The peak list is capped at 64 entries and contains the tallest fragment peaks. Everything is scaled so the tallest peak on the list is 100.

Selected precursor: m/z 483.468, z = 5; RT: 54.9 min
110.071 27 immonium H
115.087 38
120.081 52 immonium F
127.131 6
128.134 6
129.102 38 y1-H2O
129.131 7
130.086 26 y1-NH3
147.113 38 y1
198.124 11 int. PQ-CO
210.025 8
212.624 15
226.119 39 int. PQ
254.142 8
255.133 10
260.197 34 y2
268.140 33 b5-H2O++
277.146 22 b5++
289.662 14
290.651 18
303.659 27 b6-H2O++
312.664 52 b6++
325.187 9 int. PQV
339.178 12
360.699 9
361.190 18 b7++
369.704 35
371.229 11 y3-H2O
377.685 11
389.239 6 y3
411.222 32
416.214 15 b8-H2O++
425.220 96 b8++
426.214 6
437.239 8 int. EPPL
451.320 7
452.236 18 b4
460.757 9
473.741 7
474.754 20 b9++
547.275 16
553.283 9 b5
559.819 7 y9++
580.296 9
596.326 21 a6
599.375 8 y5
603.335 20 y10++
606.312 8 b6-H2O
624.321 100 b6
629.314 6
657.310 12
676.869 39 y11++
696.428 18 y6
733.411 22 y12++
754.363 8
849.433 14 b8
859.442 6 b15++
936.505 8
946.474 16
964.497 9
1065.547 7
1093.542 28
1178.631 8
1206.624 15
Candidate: RASHTAPQVLFSHREPPLELK (prob. 99%)
Formula: C108H173N33O30
Calculated monoisotopic mass: 2412.3026 Da
Backbone bonds with an ion: 14 of 20
Source protein: Actin-related protein 2/3 complex subunit 2 (Arpc2, Q9CVB6)
Location: 190-210
Species: Mus musculus
Order taken from the database: R1-H4, H13-E15, P17-L18

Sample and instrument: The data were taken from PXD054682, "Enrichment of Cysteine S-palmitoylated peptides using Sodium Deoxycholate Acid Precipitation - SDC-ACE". The study covers Acyrthosiphon pisum and Mus musculus. Sample details: material: tissue membrane protein fraction (pooled TMT mix of six tissues); tmt channels: kidney, heart, brain, liver, brown adipose tissue, white adipose tissue (2 replicates each), tissue mixture; extract: SDC-ACE enriched de-palmitoylated peptides; method: TMTpro labelling, high pH RP fractionation, Orbitrap Exploris 480, HCD; fraction: high pH fraction 02. Proteins were digested with trypsin. Fragmentation mode: HCD.